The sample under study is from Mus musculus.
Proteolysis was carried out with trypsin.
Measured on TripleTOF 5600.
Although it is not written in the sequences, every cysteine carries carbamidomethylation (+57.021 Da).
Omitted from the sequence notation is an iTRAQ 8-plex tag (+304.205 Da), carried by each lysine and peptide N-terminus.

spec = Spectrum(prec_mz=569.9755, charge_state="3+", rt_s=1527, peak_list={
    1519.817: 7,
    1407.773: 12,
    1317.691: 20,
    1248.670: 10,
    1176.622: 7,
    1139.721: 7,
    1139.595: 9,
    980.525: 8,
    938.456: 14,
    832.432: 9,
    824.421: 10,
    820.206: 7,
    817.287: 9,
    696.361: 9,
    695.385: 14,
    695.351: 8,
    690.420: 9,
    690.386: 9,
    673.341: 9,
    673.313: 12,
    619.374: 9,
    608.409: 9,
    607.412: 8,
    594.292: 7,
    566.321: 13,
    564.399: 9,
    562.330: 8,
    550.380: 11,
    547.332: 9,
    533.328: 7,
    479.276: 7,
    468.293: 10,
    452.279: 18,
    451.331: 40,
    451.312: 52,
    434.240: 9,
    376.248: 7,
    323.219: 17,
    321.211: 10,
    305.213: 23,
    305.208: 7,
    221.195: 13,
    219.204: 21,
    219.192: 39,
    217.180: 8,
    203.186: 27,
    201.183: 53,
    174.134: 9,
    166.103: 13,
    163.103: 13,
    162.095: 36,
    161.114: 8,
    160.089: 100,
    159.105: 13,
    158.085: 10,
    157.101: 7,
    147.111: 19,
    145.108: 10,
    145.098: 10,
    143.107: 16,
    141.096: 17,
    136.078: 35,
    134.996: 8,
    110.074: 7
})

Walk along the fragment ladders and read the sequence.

Precursor m/z 569.9755 at 3+ works out to 1706.905 Da neutral mass.

y series, C-terminal end first, starting from the mass of water plus a proton (19.018):
y1 451.312: +432.294 = K(+304.21)
y2 550.380: +99.068 = V
y3 607.412: +57.032 = G
From the last y ion up to MH+: 1100.50 = an open gap

b series, N-terminal end first, starting from the mass of a proton (1.007):
b1 452.279: +451.272 = F with the terminal +304.21
b2 566.321: +114.042 = N
b3 695.351: +129.030 = E
b5 938.456: +243.105 = possibly D + Q, or E + N, or G + W (order not shown)

From b 938.456, y 607.412 and the neutral mass: 163.05 = Y

Sequence with mass gaps: FNE[243.105 Da]YGVK.

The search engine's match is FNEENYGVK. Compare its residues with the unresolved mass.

243.105 Da is EN, whose residues add up to 243.086.
Its calculated mass is 1706.909 Da, and the precursor gives 1706.905.

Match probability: 0.99
Peak assignments:
y1	451.312
imm(Y)	136.078
whole tag	305.213
b1	452.279
b5	938.456
b2	566.321
y2	550.380
b4	824.421
y5-NH3^2	434.240
y3	607.412
b3	695.351